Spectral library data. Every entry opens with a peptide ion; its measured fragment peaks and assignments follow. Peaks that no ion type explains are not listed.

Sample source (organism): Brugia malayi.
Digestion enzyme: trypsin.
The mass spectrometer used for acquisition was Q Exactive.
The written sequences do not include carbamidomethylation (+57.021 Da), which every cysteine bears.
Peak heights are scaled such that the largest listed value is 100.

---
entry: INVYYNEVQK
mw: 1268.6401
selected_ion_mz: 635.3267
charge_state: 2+
x: [101.071, 102.055, 129.102, 130.086, 136.076, 147.112, 186.124, 200.139, 211.107, 214.118, 216.098, 228.134, 244.092, 257.160, 258.144, 275.171, 278.114, 327.202, 343.161, 374.238, 407.155, 441.177, 503.279, 570.217, 617.320, 780.388, 943.449, 1042.516, 1156.561]
h: [20, 11, 17, 8, 59, 16, 26, 10, 22, 7, 8, 100, 18, 10, 20, 9, 15, 19, 9, 8, 6, 8, 7, 13, 18, 38, 28, 23, 14]
ion: ["Imm-Q", "Imm-E", "y1-H2O", "y1-NH3", "Imm-Y", "y1", "internal NV-CO", "a2", "b2-NH3", "internal NV", "internal NE-CO", "b2", "internal NE", "y2-H2O", "y2-NH3", "y2", "internal YN", "b3", "internal NEV", "y3", "internal YNE", "internal YYN", "y4", "internal YYNE", "y5", "y6", "y7", "y8", "y9"]
Conf.: near certain, 99%

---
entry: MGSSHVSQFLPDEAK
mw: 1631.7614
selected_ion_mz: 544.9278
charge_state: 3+
x: [101.071, 102.055, 104.053, 110.071, 120.080, 129.102, 130.086, 147.112, 189.068, 200.138, 201.122, 218.149, 280.139, 329.180, 342.128, 347.191, 369.150, 407.676, 413.163, 472.194, 500.189, 559.269, 599.257, 751.364, 814.343, 961.409]
h: [35, 39, 77, 96, 100, 76, 40, 58, 9, 22, 66, 67, 20, 24, 43, 15, 24, 10, 12, 13, 16, 75, 9, 20, 12, 12]
ion: ["Imm-Q", "Imm-E", "Imm-M", "Imm-H", "Imm-F", "y1-H2O", "y1-NH3", "y1", "b2", "y2-H2O", "y2-NH3", "y2", "y5²⁺", "y3-H2O", "internal PDE", "y3", "internal GSSH", "b8²⁺", "internal PDEA", "a5", "b5", "y5", "b6", "y14²⁺", "b8", "b9"]
Conf.: near certain, 99%

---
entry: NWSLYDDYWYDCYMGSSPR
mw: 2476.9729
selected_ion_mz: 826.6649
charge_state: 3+
x: [104.053, 112.087, 133.043, 136.075, 158.092, 159.091, 173.128, 175.118, 201.122, 248.068, 251.102, 255.144, 272.171, 273.134, 276.063, 279.097, 284.102, 296.105, 301.128, 322.154, 324.100, 342.177, 350.150, 359.203, 370.150, 388.160, 394.122, 439.128, 446.234, 465.174, 479.202, 483.233, 485.245, 503.256, 618.245, 634.295, 664.301, 797.359, 894.356, 957.386, 1072.414, 1226.477, 1235.478, 1243.491, 1421.552]
h: [4, 3, 10, 100, 6, 78, 6, 9, 3, 4, 4, 18, 14, 15, 5, 8, 8, 7, 14, 3, 2, 5, 2, 8, 10, 5, 8, 3, 5, 3, 2, 4, 3, 40, 3, 28, 3, 12, 4, 14, 19, 4, 19, 5, 4]
ion: ["Imm-M", "Imm-R-NH3", "Imm-C(cam)", "Imm-Y", "y1-NH3", "Imm-W", "internal SL-CO", "y1", "internal SL", "internal DC-CO", "internal YD-CO", "y2-NH3", "y2", "a2", "internal DC", "internal YD", "b2-NH3", "internal CY-CO", "b2", "internal YW-CO", "internal CY", "y3-NH3", "internal YW", "y3", "b3-H2O", "b3", "internal YDD", "internal YDC", "y4", "internal DYW", "y8²⁺", "b4-H2O", "y5-H2O", "y5", "y10²⁺", "y6", "b5", "y7", "b7", "y8", "y9", "b9-NH3", "y10", "b9", "y11"]
Conf.: near certain, 98%

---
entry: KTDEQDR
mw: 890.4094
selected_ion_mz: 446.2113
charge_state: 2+
x: [101.071, 101.108, 102.055, 112.087, 158.092, 175.119, 213.124, 230.150, 273.119, 290.146, 401.178, 418.204, 529.238, 547.247, 662.274, 745.312, 763.321]
h: [17, 12, 13, 15, 22, 100, 7, 6, 12, 11, 9, 24, 6, 39, 44, 7, 63]
ion: ["Imm-Q", "a1", "Imm-E", "Imm-R-NH3", "y1-NH3", "y1", "b2-NH3", "b2", "y2-NH3", "y2", "y3-NH3", "y3", "y4-H2O", "y4", "y5", "y6-H2O", "y6"]
Conf.: near certain, 99%

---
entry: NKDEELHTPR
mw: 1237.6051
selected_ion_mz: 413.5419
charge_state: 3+
x: [102.055, 110.071, 112.087, 158.092, 175.118, 181.096, 199.107, 217.081, 223.154, 226.117, 231.096, 239.112, 241.081, 243.144, 245.075, 246.637, 251.149, 255.143, 255.641, 259.092, 272.170, 303.178, 312.183, 355.207, 358.170, 373.217, 374.117, 375.526, 407.536, 407.865, 432.221, 441.225, 489.732, 492.265, 498.738, 510.276, 562.784, 616.254, 623.360, 752.396, 881.441]
h: [19, 100, 5, 9, 42, 6, 5, 15, 3, 19, 7, 8, 5, 3, 15, 11, 7, 13, 16, 3, 29, 5, 5, 4, 3, 36, 9, 8, 12, 26, 3, 4, 10, 7, 28, 21, 6, 3, 9, 4, 4]
ion: ["Imm-E", "Imm-H", "Imm-R-NH3", "y1-NH3", "y1", "internal TP-H2O", "internal TP", "internal DE-CO", "internal LH-CO", "b2-NH3", "internal EE-CO", "internal HT", "internal EE-H2O", "b2", "internal DE", "y4-H2O²⁺", "internal LH", "y2-NH3", "y4²⁺", "internal EE", "y2", "y5-H2O²⁺", "y5²⁺", "y3-H2O", "b3", "y3", "internal DEE", "y9³⁺", "precursor-H2O³⁺", "precursor-NH3³⁺", "y7-H2O²⁺", "y7²⁺", "y8-H2O²⁺", "y4-H2O", "y8²⁺", "y4", "y9²⁺", "b5", "y5", "y6", "y7"]
Conf.: near certain, 99%